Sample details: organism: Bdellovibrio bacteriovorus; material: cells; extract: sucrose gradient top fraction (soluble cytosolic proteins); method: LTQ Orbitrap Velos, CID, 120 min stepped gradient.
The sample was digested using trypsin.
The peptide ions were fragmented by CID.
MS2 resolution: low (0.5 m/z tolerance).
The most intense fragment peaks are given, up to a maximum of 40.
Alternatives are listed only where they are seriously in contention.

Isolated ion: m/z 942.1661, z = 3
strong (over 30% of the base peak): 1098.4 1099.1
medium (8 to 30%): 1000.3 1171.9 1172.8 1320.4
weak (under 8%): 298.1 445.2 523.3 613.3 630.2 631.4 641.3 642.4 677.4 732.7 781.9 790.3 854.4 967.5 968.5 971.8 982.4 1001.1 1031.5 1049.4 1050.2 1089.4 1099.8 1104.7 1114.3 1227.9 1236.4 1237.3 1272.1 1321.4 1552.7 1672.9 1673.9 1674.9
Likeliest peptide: GQPAEFPVGGVIPGWTEALQLMK(cm)VGGK
Assignment confidence: unlikely, 35%
Lower-ranked matches: nothing close
Peak assignments: 677.4 -> y6; 1031.5 -> y9; 1672.9 -> y15; 971.8 -> y18++; 1000.3 -> y19++; 1098.4 -> y21++; 732.7 -> y21+++; 1171.9 -> y22++; 1236.4 -> y23++; 1272.1 -> y24++; 1320.4 -> y25++; 630.2 -> b6; 613.3 -> b6-NH3; 631.4 -> b6 isotope; 1673.9 -> y15 isotope